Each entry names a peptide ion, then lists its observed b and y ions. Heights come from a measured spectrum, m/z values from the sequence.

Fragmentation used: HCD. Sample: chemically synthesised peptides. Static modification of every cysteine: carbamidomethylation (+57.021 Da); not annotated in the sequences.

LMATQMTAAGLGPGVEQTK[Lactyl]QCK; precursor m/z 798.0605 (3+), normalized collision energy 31
1473.7366: 450 [y(13)]
1303.6311: 3687 [y(11)]
1300.6388: 255 [b(14)]
1149.5569: 718 [y(9)]
1146.5646: 706 [b(12)]
1092.5354: 1038 [y(8)]
979.4897: 1737 [b(19)^2]
976.4590: 5737 [b(10)]
919.4376: 80 [b(9)]
858.9329: 86 [y(16)^2]
848.4005: 1758 [b(8)]
777.3633: 724 [b(7)]
772.8905: 90 [y(14)^2]
736.3658: 277 [y(5)]
676.3157: 898 [b(6)]
652.3192: 10000 [y(11)^2]
635.3181: 662 [y(4)]
417.2166: 640 [b(4)]
245.1318: 4087 [b(2)]
147.1128: 2930 [y(1)]

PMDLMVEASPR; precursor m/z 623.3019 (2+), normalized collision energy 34
1148.5438: 5107 [y(10)]
1017.5034: 10000 [y(9)]
902.4764: 3740 [y(8)]
816.3630: 74 [b(7)]
789.3923: 6562 [y(7)]
687.3204: 124 [b(6)]
658.3519: 5552 [y(6)]
588.2520: 825 [b(5)]
559.2834: 3403 [y(5)]
457.2115: 2394 [b(4)]
430.2408: 2339 [y(4)]
359.2037: 669 [y(3)]
344.1275: 7637 [b(3)]
272.1717: 722 [y(2)]
229.1005: 1702 [b(2)]
175.1190: 2185 [y(1)]

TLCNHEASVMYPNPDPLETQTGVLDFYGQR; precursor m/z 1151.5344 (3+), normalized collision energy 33
1723.8650: 6729 [y(15)]
1517.6511: 2135 [b(13)]
1513.7281: 1783 [y(13)]
1384.6855: 5347 [y(12)]
1306.5554: 7856 [b(11)]
1283.6378: 2505 [y(11)]
1155.5793: 10000 [y(10)]
1155.5555: 10000 [y(20)^2]
1143.4922: 9858 [b(10)]
1054.5316: 8213 [y(9)]
1012.4517: 5054 [b(9)]
968.4760: 2825 [y(17)^2]
913.3832: 2135 [b(8)]
898.4418: 6763 [y(7)]
862.4361: 3416 [y(15)^2]
826.3512: 3801 [b(7)]
785.3577: 4436 [y(6)]
755.3141: 4456 [b(6)]
670.3307: 8135 [y(5)]
626.2715: 1838 [b(5)]
523.2623: 3237 [y(4)]
360.1990: 2749 [y(3)]
215.1390: 1383 [b(2)]
175.1190: 7017 [y(1)]

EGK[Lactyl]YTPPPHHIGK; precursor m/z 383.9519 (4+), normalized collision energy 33
785.4417: 5132 [y(7)]
688.3889: 8501 [y(6)]
591.3362: 3745 [y(5)]
550.2507: 654 [b(4)]
454.2773: 5552 [y(4)]
441.7509: 2556 [y(8)^2]
393.2245: 10000 [y(7)^2]
387.1874: 8384 [b(3)]
344.6981: 5220 [y(6)^2]
317.2183: 3362 [y(3)]
296.1717: 2729 [y(5)^2]
294.8363: 446 [y(8)^3]
227.6423: 1041 [y(4)^2]
204.1343: 7192 [y(2)]
159.1128: 399 [y(3)^2]
147.1128: 4136 [y(1)]

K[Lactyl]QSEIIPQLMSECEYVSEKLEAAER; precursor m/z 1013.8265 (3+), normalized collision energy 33
1456.7352: 10000 [b(12)]
996.5360: 1449 [b(8)]
771.4247: 2009 [b(6)]
545.2566: 1263 [b(4)]
416.2140: 1743 [b(3)]
375.1987: 979 [y(3)]
329.1819: 2430 [b(2)]
304.1616: 1776 [y(2)]
175.1190: 2310 [y(1)]